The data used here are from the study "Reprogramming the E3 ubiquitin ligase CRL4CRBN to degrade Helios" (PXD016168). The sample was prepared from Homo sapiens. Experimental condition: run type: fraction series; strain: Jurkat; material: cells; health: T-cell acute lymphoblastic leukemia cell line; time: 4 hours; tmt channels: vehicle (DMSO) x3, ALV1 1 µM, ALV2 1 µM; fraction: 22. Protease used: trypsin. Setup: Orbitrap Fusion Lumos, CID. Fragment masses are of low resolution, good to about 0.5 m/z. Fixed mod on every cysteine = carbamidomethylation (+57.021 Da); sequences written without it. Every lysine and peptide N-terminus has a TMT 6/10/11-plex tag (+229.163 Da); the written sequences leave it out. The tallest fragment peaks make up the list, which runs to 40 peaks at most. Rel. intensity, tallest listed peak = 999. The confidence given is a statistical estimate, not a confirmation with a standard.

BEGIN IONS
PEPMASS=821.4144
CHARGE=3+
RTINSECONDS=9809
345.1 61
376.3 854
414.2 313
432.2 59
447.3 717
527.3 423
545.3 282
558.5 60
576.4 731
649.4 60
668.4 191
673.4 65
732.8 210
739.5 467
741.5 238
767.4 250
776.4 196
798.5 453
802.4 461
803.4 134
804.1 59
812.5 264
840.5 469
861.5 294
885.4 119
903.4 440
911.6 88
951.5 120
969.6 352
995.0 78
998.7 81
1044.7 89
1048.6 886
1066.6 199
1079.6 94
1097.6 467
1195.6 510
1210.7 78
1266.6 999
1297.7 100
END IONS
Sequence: EHQNFFGMDESLGPVAVSLR
Match confidence: high, 90%
Mods: only the fixed ones
Molecular formula: C106[13C]4H169N28[15N]O33S
Calculated monoisotopic mass: 2461.2263 Da
Precursor error: -2.0 ppm
Share of listed intensity explained: 21%
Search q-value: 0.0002
Protein: Signal-induced proliferation-associated protein 1 (SIPA1, Q96FS4)
Residues: 227-246
Species: Homo sapiens
Observed mass: 2461.221 Da
Stretches of unproven order: E1-F5, F6-D9, P14-V15, S18-R20
Peak labels: y5 at 545.3, y7 at 741.5, y8 at 798.5, y9 at 911.6, y10 at 998.7, b5 at 885.4, b9(2+) at 668.4, b10(2+) at 732.8, b11(2+) at 776.4, b13(2+) at 861.5, b16(2+) at 995.0, b17(2+) at 1044.7, b11-H2O(2+) at 767.4